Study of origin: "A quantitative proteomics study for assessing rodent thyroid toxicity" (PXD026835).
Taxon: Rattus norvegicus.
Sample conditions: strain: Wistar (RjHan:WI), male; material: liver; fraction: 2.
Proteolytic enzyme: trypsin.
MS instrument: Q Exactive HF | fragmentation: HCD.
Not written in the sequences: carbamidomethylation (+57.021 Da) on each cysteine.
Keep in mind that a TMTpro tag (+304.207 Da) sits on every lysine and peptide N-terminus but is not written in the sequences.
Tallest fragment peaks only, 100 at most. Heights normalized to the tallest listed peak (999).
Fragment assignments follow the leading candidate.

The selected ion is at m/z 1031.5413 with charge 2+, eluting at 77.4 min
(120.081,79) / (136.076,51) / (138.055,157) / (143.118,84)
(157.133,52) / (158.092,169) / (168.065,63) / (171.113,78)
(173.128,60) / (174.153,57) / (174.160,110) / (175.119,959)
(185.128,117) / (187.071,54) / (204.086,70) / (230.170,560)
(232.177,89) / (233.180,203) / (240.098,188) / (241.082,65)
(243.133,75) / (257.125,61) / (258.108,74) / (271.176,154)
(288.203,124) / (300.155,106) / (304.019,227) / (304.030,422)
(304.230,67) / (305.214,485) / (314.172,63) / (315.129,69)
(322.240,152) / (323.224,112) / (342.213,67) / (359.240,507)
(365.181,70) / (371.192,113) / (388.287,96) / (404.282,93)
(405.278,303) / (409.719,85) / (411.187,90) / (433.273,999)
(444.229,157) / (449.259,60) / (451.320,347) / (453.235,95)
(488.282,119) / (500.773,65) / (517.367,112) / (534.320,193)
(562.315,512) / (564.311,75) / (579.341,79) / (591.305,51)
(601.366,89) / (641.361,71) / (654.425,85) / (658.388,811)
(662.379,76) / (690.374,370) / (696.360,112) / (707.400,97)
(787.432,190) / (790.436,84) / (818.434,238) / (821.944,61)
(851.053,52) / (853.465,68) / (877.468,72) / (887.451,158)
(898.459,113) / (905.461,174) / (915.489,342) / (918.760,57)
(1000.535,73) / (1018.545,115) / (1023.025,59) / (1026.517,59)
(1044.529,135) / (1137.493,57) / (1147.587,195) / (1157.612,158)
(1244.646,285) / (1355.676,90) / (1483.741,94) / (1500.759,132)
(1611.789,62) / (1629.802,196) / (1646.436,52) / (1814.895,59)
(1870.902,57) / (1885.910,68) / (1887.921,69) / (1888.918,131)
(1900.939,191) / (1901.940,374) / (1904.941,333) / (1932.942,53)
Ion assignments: 175.119 (y1); 288.203 (y2); 359.240 (y3); 488.282 (y4); 601.366 (y5); 658.388 (y6); 787.432 (y7); 915.489 (y8); 1044.529 (y9); 1157.612 (y10); 1244.646 (y11); 1500.759 (y13); 1629.802 (y14); 433.273 (b1); 562.315 (b2); 690.374 (b3); 818.434 (b4); 905.461 (b5); 1018.545 (b6); 1147.587 (b7); 158.092 (y1-NH3); 271.176 (y2-NH3); 342.213 (y3-NH3); 641.361 (y6-NH3); 898.459 (y8-NH3); 1026.517 (y9-H2O); 1355.676 (y12-NH3); 1483.741 (y13-NH3); 1611.789 (y14-H2O); 887.451 (b5-H2O); 1000.535 (b6-H2O); 405.278 (a1); 534.320 (a2); 662.379 (a3); 790.436 (a4); 877.468 (a5); 1023.025 (precursor-NH3 2+); 143.118 (int GL-CO); 157.133 (int AL-CO); 171.113 (int GL); 185.128 (int AL); 187.071 (int EG); 240.098 (int EQ-H2O); 243.133 (int LE); 257.125 (int QQ); 258.108 (int EQ); 300.155 (int EGL); 314.172 (int LEA); 315.129 (int QEG); 371.192 (int LEQ); 305.214 (intact tag)
Best candidate: QEQQSLEQEGLEALR
Estimated confidence: very strong, 99%
Calculated mass: 2061.0663 Da; Error: +0.8 ppm; Matched intensity: 63%; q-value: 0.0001; Protein match: Secernin-2 (Scrn2, Q6AYR8); Protein positions: 379-393; Protein's organism: Rattus norvegicus; Stretches of unproven order: none